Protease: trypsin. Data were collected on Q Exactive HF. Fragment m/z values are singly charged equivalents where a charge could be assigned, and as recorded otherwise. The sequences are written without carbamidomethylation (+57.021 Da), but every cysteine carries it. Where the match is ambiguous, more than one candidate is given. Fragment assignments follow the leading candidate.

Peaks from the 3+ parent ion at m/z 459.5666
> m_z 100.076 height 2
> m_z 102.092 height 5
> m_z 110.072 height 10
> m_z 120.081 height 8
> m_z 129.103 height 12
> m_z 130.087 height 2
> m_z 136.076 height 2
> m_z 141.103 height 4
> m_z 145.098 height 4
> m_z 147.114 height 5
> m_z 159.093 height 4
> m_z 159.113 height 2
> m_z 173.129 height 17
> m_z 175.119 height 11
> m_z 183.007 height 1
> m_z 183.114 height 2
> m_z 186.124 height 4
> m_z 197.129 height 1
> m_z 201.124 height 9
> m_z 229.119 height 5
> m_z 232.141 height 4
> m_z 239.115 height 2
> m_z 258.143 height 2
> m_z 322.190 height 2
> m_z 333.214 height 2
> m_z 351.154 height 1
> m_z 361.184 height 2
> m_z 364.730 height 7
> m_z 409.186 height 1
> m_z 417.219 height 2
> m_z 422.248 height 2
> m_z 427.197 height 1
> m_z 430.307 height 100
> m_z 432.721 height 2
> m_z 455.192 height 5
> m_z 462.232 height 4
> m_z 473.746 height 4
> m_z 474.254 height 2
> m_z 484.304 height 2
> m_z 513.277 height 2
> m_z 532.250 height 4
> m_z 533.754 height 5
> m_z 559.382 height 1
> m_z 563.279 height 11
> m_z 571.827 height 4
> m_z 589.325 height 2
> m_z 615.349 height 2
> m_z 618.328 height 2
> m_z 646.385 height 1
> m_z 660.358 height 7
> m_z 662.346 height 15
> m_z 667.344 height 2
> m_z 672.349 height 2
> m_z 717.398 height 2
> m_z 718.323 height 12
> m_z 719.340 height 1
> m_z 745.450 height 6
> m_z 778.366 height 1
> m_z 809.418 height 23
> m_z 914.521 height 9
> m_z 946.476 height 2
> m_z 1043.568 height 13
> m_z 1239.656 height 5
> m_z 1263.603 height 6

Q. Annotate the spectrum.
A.
y7 809.418
y6 662.346
y1 175.119
y5 563.279
immonium H 110.072
a2 201.124
immonium F 120.081
y11 1263.603
internal DTTH 455.192
b2 229.119
y2 232.141
y4 462.232
y8^2 473.746
y3 361.184
y8 946.476

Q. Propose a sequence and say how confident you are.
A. IDTTHFVTTEGR [0.99]

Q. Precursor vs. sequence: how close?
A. The calculated m/z comes out at 459.5650, for an error of +3.5 ppm.